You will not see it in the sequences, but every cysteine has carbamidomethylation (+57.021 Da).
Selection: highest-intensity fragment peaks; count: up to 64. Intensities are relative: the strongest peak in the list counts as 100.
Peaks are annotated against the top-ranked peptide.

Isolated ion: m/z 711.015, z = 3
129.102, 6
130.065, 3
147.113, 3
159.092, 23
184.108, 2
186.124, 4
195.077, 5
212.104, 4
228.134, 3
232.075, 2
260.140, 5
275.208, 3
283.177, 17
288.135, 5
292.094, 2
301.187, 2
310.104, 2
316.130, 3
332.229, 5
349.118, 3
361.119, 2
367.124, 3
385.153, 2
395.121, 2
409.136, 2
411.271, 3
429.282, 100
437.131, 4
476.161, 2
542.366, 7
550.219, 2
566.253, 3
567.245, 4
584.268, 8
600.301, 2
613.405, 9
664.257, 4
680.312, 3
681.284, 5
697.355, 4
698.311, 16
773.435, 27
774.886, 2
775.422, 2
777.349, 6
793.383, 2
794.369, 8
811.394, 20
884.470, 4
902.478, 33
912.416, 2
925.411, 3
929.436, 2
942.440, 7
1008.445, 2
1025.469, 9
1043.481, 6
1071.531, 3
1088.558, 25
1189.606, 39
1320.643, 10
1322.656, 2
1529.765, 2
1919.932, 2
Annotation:
- y1 +K, 147.113
- y2 +K, 275.208
- y3 +G, 332.229
- y4 +P, 429.282
- y5 +I, 542.366
- y6 +A, 613.405
- y7 +C, 773.435
- y8 +E, 902.478
- y9 +W, 1088.558
- y10 +T, 1189.606
- y11 +M, 1320.643
- y17, 1919.932
- b2 +NP, 212.104
- b6, 584.268
- b7 +N, 698.311
- b8 +L, 811.394
- b9 +M, 942.440
- b10 +T, 1043.481
- y1-H2O, 129.102
- y4-H2O, 411.271
- y8-H2O, 884.470
- y9-NH3, 1071.531
- y13-H2O, 1529.765
- b2-NH3, 195.077
- b3-NH3, 310.104
- b4-NH3, 367.124
- b6-H2O, 566.253
- b6-NH3, 567.245
- b7-NH3, 681.284
- b8-H2O, 793.383
- b8-NH3, 794.369
- b9-NH3, 925.411
- b10-H2O, 1025.469
- a2, 184.108
- GK internal, 186.124
- LN internal, 228.134
- CA internal, 232.075
- TW-CO internal, 260.140
- PGK internal, 283.177
- TW internal, 288.135
- WE internal, 316.130
- ECA internal, 361.119
- WEC internal, 476.161
- immonium W, 159.092
ID: NPDGSLNLMTWECAIPGKK (0.98)
Modifications: only the fixed ones
Matched intensity: 89%
Cleavages seen: 14 of 18
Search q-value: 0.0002
Protein match: SFRICE_003562 (LOC118268950, A0A2H1VQQ8)
Protein positions: 31-49
Protein's organism: Spodoptera frugiperda
Observed mass: 2130.023 Da

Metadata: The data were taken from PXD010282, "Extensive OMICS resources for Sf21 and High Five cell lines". Species in the dataset: Spodoptera frugiperda and Trichoplusia ni. Conditions of this sample: strain: High Five; material: cells; extract: tryptic peptides, high pH reversed-phase prefractionated; method: MaxQuant Andromeda peak list, HCD FTMS. Peptides were generated by digestion with trypsin. These are deconvoluted peaks, so an ion of higher charge, the precursor included, can appear at its 1+ m/z.